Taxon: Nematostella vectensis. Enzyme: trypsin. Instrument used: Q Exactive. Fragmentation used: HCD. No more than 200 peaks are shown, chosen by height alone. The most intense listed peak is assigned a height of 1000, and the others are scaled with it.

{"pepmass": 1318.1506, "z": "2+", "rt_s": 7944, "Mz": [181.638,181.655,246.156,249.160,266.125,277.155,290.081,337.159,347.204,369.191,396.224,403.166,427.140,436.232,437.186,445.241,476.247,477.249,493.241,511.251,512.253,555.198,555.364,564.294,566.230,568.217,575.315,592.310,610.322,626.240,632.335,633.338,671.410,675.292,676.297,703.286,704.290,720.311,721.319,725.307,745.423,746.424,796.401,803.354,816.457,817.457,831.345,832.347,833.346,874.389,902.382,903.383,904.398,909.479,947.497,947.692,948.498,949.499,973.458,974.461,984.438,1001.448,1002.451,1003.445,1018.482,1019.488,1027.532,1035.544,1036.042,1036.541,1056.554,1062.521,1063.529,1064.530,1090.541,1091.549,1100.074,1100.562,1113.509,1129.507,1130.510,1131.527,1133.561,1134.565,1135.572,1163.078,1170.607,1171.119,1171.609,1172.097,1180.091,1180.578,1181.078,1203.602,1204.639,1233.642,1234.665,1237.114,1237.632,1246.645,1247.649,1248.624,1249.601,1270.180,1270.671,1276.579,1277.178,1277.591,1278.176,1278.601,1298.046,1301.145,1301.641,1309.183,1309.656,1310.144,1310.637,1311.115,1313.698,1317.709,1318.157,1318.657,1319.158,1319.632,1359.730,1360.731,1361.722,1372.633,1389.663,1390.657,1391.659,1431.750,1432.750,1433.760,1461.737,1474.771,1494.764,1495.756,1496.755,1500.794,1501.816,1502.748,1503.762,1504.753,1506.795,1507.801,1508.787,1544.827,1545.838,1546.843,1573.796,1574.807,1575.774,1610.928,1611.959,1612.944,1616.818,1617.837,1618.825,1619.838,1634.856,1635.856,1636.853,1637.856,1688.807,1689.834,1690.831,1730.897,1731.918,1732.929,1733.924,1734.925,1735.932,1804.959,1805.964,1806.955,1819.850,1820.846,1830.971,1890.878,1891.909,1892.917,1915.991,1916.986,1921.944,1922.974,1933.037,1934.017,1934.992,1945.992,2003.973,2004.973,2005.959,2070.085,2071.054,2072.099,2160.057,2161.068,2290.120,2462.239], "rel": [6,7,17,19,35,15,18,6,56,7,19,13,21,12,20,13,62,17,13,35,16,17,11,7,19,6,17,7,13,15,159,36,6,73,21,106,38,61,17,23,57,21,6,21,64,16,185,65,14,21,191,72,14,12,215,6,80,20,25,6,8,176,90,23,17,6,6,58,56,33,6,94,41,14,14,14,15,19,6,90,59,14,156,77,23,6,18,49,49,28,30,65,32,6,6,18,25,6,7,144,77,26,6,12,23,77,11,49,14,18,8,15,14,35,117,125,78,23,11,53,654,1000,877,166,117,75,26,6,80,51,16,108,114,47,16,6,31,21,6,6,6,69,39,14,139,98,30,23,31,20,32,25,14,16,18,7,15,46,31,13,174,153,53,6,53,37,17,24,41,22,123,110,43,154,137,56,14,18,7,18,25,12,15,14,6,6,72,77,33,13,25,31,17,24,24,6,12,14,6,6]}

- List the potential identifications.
  YIC(+57.02)EHQAVQFLLADMAIGVETAR
Confidence in the match: 99%

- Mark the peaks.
  246.16 -> y2, 249.16 -> a2, 266.13 -> int HQ, 277.16 -> b2, 290.08 -> int C(+57.02)E, 337.16 -> int HQA, 347.20 -> y3, 403.17 -> int IC(+57.02)E, 427.14 -> int C(+57.02)EH, 436.23 -> int HQAV, 437.19 -> b3, 476.25 -> y4, 477.25 -> y4 13C, 555.20 -> int C(+57.02)EHQ, 566.23 -> b4, 575.32 -> y5, 632.34 -> y6, 633.34 -> y6 13C, 675.29 -> a5, 676.30 -> a5 13C, 703.29 -> b5, 704.29 -> b5 13C, 745.42 -> y7, 746.42 -> y7 13C, 803.35 -> a6, 816.46 -> y8, 817.46 -> y8 13C, 831.35 -> b6, 832.35 -> b6 13C, 833.35 -> b6 13C2, 874.39 -> a7, 902.38 -> b7, 903.38 -> b7 13C, 947.50 -> y9, 948.50 -> y9 13C, 949.50 -> y9 13C2, 973.46 -> a8, 974.46 -> a8 13C, 1001.45 -> b8, 1002.45 -> b8 13C, 1035.54 -> y19^2, 1036.04 -> y19^2 13C, 1036.54 -> y19^2 13C2, 1062.52 -> y10, 1063.53 -> y10 13C, 1064.53 -> y10 13C2, 1091.55 -> y20-17^2, 1100.07 -> y20^2, 1129.51 -> b9, 1130.51 -> b9 13C, 1133.56 -> y11, 1134.57 -> y11 13C, 1135.57 -> y11 13C2, 1246.65 -> y12, 1247.65 -> y12 13C, 1276.58 -> b10, 1277.59 -> b10 13C, 1278.60 -> b10 13C2, 1318.16 -> parent^2, 1318.66 -> parent^2 13C, 1319.16 -> parent^2 13C2, 1359.73 -> y13, 1360.73 -> y13 13C, 1372.63 -> b11-17, 1389.66 -> b11, 1390.66 -> b11 13C, 1391.66 -> b11 13C2, 1502.75 -> b12, 1503.76 -> b12 13C, 1504.75 -> b12 13C2, 1506.80 -> y14, 1507.80 -> y14 13C, 1573.80 -> b13, 1574.81 -> b13 13C, 1617.84 -> y15-17, 1634.86 -> y15, 1635.86 -> y15 13C, 1636.85 -> y15 13C2, 1637.86 -> y15 13C3, 1688.81 -> b14, 1733.92 -> y16, 1734.93 -> y16 13C, 1735.93 -> y16 13C2, 1804.96 -> y17, 1805.96 -> y17 13C, 1806.96 -> y17 13C2, 1819.85 -> b15, 1820.85 -> b15 13C, 1890.88 -> b16, 1915.99 -> y18-17, 1916.99 -> y18-17 13C, 1933.04 -> y18, 2003.97 -> b17, 2004.97 -> b17 13C, 2070.09 -> y19, 2160.06 -> b19, 2161.07 -> b19 13C